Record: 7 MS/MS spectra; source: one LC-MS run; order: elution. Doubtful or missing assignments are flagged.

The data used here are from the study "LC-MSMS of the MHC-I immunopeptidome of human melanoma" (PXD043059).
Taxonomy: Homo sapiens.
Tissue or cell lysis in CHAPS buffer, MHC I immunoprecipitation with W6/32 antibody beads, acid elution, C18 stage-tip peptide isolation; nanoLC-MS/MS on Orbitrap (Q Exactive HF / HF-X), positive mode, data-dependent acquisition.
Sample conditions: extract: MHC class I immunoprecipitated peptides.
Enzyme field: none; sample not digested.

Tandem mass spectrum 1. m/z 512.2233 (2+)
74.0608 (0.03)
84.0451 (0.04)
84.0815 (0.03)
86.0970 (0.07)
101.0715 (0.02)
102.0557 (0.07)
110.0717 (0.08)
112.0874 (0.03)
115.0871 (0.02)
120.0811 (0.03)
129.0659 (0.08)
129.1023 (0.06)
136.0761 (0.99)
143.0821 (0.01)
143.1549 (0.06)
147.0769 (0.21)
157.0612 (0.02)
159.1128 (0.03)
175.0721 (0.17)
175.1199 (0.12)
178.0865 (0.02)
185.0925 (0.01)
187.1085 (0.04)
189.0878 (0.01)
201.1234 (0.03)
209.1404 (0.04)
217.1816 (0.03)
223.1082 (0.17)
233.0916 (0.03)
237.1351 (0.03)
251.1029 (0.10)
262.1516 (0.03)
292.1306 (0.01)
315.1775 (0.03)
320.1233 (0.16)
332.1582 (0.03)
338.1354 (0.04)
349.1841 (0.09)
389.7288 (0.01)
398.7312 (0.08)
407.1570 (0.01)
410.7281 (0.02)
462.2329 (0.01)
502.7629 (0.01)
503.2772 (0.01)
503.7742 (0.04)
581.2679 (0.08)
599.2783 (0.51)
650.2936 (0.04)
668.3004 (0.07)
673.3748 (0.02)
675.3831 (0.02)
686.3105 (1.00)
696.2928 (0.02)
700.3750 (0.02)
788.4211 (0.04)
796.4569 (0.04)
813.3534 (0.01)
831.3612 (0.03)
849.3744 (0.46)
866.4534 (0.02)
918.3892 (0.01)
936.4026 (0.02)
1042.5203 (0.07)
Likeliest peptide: SSYSSYSSR (prob. 98%)
Theoretical neutral mass: 1022.4305 Da
Organism: Homo sapiens
Annotated peaks: 112.0874 is imm. R-NH3; 136.0761 is imm. Y; 147.0769 is a2; 157.0612 is b2-H2O; 175.0721 is b2; 175.1199 is y1; 223.1082 is int(SY-CO); 233.0916 is int(SY-H2O); 251.1029 is int(SY); 262.1516 is y2; 320.1233 is b3-H2O; 332.1582 is y3-NH3; 338.1354 is b3; 349.1841 is y3; 407.1570 is b4-H2O; 581.2679 is y5-H2O; 599.2783 is y5; 668.3004 is y6-H2O; 686.3105 is y6; 831.3612 is y7-H2O; 849.3744 is y7; 918.3892 is y8-H2O; 936.4026 is y8

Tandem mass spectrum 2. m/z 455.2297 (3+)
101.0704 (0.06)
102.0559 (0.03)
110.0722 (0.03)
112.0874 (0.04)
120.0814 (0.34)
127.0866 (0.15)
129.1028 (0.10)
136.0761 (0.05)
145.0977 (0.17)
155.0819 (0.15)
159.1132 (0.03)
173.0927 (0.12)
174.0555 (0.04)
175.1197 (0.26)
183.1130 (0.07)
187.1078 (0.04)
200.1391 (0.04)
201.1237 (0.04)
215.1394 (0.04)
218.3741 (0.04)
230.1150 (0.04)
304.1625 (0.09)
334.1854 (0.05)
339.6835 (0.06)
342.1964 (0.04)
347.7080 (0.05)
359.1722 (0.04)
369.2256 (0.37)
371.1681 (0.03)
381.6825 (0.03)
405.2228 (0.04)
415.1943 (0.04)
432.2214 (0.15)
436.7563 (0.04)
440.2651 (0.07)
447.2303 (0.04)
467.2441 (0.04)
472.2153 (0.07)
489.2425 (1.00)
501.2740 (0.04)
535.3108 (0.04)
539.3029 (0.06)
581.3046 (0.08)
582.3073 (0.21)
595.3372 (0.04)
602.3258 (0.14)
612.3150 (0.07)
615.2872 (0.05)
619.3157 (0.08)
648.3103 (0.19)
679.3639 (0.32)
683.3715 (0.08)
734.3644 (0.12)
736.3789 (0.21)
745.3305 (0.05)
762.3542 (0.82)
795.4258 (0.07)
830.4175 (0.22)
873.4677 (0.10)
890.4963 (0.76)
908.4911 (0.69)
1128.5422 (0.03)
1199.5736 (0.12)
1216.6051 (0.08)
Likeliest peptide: FARDTGNIGQER (prob. 99%)
Theoretical neutral mass: 1362.6640 Da
Organism: Homo sapiens
Annotated peaks: 101.0704 is imm. Q; 102.0559 is imm. E; 112.0874 is imm. R-NH3; 120.0814 is imm. F; 175.1197 is y1; 304.1625 is y2; 381.6825 is b7²⁺; 415.1943 is y3-NH3; 432.2214 is y3; 472.2153 is y4-NH3; 489.2425 is y4; 602.3258 is y5; 648.3103 is b6; 734.3644 is a7; 745.3305 is b7-NH3; 762.3542 is b7; 1128.5422 is y10-NH3; 1199.5736 is y11-NH3; 1216.6051 is y11

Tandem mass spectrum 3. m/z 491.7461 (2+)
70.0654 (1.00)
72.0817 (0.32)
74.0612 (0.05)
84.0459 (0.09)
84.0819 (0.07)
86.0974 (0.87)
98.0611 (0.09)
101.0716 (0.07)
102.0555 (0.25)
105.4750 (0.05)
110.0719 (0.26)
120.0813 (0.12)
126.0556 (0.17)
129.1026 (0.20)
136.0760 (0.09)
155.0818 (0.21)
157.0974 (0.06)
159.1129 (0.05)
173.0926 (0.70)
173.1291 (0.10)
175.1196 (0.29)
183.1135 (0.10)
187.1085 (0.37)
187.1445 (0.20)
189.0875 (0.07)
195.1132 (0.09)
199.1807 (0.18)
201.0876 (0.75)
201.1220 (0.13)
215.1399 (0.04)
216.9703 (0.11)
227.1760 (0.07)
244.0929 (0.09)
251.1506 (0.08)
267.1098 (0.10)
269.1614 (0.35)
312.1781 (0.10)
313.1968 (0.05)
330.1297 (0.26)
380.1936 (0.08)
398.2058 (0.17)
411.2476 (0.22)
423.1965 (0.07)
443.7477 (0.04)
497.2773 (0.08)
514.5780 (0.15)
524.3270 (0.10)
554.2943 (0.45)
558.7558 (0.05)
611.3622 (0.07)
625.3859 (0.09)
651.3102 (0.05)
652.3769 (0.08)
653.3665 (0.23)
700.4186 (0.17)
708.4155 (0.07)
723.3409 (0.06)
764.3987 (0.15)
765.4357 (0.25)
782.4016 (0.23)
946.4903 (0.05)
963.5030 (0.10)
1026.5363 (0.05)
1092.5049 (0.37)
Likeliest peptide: AEEVGVEHL (prob. 95%)
Theoretical neutral mass: 981.4767 Da
Organism: Homo sapiens
Annotated peaks: 72.0817 is imm. V; 84.0459 is imm. E-H2O; 86.0974 is imm. L/I; 102.0555 is imm. E; 110.0719 is imm. H; 129.1026 is int(VG-CO); 157.0974 is int(VG); 173.0926 is a2; 201.0876 is b2; 251.1506 is y2-H2O; 267.1098 is int(EH); 269.1614 is y2; 330.1297 is b3; 380.1936 is y3-H2O; 398.2058 is y3; 423.1965 is int(GVEH); 497.2773 is y4; 554.2943 is y5; 653.3665 is y6; 764.3987 is y7-H2O; 782.4016 is y7

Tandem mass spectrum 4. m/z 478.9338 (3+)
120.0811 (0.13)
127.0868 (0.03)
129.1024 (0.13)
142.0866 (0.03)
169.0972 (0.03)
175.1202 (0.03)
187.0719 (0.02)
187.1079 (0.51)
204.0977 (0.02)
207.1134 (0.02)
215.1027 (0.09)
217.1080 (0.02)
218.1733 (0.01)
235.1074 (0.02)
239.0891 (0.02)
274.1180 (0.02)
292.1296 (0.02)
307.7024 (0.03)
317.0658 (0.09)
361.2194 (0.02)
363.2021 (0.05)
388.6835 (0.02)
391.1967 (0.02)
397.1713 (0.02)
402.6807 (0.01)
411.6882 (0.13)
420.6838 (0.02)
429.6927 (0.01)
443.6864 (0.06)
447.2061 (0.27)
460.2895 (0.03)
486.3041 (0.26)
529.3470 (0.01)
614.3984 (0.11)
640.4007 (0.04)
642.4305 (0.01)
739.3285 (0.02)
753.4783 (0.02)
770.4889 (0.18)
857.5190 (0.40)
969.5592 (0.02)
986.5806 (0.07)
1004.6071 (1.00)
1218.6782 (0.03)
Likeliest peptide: CIDFAISAKPLTR (prob. 25%)
Annotated peaks: 120.0811 is imm. F; 175.1202 is y1; 307.7024 is y5²⁺; 486.3041 is y4; 614.3984 is y5; 1218.6782 is y11

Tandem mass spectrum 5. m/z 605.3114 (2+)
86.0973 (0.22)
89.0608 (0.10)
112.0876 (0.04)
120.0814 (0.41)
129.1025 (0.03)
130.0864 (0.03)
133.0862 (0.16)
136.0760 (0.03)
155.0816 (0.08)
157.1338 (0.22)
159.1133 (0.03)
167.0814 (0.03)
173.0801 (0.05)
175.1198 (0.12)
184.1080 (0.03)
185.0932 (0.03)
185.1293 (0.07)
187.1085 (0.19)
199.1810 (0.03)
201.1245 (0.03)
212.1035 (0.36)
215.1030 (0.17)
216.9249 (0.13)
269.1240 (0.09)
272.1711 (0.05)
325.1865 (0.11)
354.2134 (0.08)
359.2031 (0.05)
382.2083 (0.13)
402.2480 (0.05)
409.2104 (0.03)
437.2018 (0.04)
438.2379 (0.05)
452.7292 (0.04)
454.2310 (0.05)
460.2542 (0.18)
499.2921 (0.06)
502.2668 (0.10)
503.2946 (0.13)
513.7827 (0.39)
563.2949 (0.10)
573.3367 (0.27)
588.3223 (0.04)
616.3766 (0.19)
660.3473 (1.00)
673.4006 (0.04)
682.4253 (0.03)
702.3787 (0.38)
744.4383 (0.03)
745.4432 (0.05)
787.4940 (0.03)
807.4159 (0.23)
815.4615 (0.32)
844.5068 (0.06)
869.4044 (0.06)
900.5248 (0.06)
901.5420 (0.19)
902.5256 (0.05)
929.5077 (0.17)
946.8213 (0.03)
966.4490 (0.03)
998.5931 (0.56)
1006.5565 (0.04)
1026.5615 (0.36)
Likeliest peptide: unassigned
Some peaks fit a peptide that may have been co-isolated: ALPNIELTSPR/2 at m/z 605.84, with 175.1198 is y1; 185.1293 is b2; 272.1711 is y2; 359.2031 is y3; 460.2542 is y4; 573.3367 is y5; 702.3787 is y6; 815.4615 is y7; 929.5077 is y8; 1026.5615 is y9

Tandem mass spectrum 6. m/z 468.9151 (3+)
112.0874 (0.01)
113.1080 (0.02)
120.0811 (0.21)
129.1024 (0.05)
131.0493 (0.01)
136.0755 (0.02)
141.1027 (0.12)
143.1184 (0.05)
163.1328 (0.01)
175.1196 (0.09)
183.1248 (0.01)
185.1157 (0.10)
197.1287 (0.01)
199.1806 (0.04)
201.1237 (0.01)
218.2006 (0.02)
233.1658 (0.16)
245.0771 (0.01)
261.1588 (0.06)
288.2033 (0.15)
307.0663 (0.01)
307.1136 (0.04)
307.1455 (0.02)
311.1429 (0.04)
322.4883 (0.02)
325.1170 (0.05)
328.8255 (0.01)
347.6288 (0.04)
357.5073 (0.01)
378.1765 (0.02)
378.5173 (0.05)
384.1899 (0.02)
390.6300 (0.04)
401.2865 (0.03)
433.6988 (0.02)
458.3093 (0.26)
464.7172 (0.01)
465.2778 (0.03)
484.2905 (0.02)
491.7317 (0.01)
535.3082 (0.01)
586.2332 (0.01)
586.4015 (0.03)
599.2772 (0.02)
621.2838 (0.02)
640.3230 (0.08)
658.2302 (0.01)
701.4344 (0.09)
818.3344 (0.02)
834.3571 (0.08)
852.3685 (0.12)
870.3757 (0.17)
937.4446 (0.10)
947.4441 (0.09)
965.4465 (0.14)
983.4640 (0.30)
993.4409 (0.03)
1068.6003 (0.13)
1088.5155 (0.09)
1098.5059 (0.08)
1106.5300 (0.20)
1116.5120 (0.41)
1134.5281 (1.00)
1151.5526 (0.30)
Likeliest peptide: unknown

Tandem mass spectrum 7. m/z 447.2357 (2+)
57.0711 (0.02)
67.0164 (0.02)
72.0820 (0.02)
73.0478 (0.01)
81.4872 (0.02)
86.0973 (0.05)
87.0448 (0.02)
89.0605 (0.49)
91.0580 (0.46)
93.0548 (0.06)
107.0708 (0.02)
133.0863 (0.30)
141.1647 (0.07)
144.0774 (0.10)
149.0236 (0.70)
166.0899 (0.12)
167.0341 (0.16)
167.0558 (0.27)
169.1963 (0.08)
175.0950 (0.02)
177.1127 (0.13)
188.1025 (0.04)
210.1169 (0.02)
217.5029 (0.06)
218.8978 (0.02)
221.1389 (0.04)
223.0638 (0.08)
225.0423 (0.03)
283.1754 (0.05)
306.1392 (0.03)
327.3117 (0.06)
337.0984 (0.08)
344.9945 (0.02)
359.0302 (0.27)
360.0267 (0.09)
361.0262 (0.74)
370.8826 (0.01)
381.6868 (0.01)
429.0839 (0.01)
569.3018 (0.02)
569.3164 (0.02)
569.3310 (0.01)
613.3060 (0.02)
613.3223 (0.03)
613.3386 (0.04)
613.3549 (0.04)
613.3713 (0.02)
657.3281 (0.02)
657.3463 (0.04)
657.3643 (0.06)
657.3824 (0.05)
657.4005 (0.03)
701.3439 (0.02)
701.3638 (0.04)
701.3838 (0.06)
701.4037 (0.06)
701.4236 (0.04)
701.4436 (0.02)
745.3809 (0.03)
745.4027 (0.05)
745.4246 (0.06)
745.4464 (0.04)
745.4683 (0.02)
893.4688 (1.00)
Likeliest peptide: none found